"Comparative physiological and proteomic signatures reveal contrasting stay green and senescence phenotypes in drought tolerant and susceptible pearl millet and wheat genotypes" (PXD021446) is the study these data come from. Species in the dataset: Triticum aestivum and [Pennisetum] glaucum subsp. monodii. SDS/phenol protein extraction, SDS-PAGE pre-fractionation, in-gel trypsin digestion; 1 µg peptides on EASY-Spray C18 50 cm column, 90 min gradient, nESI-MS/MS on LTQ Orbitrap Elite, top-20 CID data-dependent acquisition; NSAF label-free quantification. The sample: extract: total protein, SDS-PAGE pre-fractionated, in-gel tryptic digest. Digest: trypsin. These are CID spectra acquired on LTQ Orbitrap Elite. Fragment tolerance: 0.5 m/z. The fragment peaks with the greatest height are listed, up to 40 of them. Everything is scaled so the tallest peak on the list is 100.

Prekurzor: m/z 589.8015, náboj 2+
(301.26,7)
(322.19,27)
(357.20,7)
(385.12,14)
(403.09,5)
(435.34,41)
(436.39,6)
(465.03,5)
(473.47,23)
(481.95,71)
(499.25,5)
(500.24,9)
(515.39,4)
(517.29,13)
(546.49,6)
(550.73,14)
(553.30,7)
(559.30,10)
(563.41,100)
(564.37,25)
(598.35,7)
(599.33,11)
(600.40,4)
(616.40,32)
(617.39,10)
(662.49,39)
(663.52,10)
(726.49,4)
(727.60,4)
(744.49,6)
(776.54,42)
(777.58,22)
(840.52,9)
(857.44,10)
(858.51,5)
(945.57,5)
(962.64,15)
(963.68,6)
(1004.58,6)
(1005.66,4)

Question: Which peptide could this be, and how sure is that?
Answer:
  DTWNVQLFR: 0.99

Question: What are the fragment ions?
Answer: 322.19 is y_2 | 385.12 is b_3-H2O | 435.34 is y_3 | 436.39 is y_3 M+1 | 481.95 is y_7^2 | 499.25 is b_4-H2O | 500.24 is b_4-NH3 | 517.29 is b_4 | 546.49 is y_4-NH3 | 563.41 is y_4 | 564.37 is y_4 M+1 | 598.35 is b_5-H2O | 599.33 is b_5-NH3 | 600.40 is b_5-NH3 M+1 | 616.40 is b_5 | 617.39 is b_5 M+1 | 662.49 is y_5 | 663.52 is y_5 M+1 | 726.49 is b_6-H2O | 744.49 is b_6 | 776.54 is y_6 | 777.58 is y_6 M+1 | 840.52 is b_7-NH3 | 857.44 is b_7 | 858.51 is b_7 M+1 | 945.57 is y_7-NH3 | 962.64 is y_7 | 963.68 is y_7 M+1 | 1004.58 is b_8 | 1005.66 is b_8 M+1

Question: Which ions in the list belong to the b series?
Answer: b4, b5, b6, b7 and b8.

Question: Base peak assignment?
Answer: At m/z 563.41: y_4, corresponding to the last 4 residues (QLFR), charge 1+.

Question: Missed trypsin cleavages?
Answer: No site was missed.